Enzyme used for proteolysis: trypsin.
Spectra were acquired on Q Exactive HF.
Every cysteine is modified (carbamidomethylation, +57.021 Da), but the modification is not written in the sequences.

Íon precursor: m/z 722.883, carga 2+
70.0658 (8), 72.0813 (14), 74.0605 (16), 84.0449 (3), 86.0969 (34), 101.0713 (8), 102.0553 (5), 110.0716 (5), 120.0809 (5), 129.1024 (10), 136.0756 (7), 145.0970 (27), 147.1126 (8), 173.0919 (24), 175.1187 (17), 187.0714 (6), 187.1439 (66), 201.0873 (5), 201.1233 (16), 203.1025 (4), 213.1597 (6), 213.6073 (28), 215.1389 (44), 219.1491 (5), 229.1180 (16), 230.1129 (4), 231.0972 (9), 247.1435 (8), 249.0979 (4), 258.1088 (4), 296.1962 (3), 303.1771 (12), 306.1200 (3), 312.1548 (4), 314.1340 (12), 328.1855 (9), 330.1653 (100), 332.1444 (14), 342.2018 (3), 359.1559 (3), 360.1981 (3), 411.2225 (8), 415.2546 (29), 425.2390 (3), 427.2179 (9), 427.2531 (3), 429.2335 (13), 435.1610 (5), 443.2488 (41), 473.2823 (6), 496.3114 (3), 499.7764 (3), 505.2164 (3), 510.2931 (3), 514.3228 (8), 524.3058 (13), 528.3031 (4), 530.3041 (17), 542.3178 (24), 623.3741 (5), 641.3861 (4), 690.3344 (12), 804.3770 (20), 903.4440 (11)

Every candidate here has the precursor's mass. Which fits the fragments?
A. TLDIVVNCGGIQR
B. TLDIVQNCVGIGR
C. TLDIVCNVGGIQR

Chosen: A (TLDIVVNCGGIQR).

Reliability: very high
Ion assignments: imm V 72.0813; a1 74.0605; imm Q-NH3 84.0449; imm L/I 86.0969; imm Q 101.0713; y1 175.1187; a2 187.1439; int(LD-CO) 201.1233; int(IV) 213.1597; b2 215.1389; int(LD) 229.1180; y2 303.1771; b3-H2O 312.1548; int(DIV) 328.1855; b3 330.1653; int(LDI) 342.2018; a4 415.2546; b4-H2O 425.2390; int(DIVV) 427.2531; b4 443.2488; y4 473.2823; a5 514.3228; b5-H2O 524.3058; y5 530.3041; b5 542.3178; b6-H2O 623.3741; b6 641.3861; y6 690.3344; y7 804.3770; y8 903.4440